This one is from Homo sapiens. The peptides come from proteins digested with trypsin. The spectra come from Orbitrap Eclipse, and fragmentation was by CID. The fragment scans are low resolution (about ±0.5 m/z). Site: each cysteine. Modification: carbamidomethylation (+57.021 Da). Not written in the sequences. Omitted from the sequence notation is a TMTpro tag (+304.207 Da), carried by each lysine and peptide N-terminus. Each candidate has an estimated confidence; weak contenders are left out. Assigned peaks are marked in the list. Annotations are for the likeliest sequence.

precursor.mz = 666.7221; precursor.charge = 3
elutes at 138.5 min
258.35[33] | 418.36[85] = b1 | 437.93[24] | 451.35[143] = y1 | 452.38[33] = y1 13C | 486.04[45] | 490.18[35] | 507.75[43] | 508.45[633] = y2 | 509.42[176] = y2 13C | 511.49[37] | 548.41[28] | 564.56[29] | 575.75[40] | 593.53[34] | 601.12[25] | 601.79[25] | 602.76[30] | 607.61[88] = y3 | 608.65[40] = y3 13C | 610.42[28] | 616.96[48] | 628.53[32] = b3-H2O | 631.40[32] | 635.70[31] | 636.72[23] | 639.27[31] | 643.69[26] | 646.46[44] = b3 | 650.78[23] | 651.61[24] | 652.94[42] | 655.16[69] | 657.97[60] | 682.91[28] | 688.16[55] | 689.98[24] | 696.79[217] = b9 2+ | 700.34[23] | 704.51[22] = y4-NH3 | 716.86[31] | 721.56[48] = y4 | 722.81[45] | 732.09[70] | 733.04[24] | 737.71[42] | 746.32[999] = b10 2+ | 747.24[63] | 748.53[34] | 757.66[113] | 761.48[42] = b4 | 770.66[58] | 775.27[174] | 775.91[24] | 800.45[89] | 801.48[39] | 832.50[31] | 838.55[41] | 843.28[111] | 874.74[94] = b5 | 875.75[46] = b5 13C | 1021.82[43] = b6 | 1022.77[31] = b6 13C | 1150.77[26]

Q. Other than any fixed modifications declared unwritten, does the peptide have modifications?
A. None.

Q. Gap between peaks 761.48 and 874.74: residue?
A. A gap of 113.26 fits leucine or isoleucine (L/I), residue mass 113.08.

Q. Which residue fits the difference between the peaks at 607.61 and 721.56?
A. They sit 113.95 apart, and that matches asparagine (N) (residue mass 114.04).

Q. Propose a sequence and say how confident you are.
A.
  LVEDIFQQNVGK	secure

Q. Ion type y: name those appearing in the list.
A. y1, y2, y3 and y4.

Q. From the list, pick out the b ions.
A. b1, b3, b4, b5, b6, b9 and b10.

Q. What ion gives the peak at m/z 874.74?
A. The ion b5 gives the peak at m/z 874.74; it corresponds to the first 5 residues (LVEDI), charge 1+.